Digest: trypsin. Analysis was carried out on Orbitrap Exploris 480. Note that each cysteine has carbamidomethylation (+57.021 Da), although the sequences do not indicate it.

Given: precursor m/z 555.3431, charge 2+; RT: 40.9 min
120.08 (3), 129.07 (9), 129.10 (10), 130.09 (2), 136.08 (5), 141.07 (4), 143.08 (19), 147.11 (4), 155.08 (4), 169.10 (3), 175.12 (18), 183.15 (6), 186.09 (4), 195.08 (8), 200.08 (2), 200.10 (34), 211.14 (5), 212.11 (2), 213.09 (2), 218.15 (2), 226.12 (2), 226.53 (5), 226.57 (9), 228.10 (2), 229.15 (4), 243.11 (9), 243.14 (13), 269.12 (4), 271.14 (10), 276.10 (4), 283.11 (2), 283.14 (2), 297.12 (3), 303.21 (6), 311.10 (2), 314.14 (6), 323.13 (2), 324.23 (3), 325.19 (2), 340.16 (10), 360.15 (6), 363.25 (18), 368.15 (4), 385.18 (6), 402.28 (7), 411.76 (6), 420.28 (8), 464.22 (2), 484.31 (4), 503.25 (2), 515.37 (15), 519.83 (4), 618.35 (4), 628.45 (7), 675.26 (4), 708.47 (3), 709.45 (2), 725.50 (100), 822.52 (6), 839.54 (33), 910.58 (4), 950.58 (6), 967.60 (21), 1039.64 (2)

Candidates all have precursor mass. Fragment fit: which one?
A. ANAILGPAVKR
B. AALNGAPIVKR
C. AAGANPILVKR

Choice C, AAGANPILVKR. b and y ions matched: 5 for A, 8 for B and 17 for C.

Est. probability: 99%
Ions assigned:
mz,ion
129.07,int. AG
143.08,b2
175.12,y1
183.15,int. PI-CO
186.09,int. AN
200.10,b3
211.14,int. PI
243.11,int. GAN
243.14,a4
271.14,b4
303.21,y2
314.14,int. AGAN
324.23,int. PIL
325.19,int. NPI
340.16,int. GANP
363.25,y6 2+
368.15,b5-NH3
385.18,b5
402.28,y3
411.76,y7-NH3 2+
420.28,y7 2+
464.22,b6-H2O
484.31,y9 2+
515.37,y4
519.83,y10 2+
628.45,y5
708.47,y6-NH3
725.50,y6
822.52,y7-NH3
839.54,y7
910.58,y8
950.58,y9-NH3
967.60,y9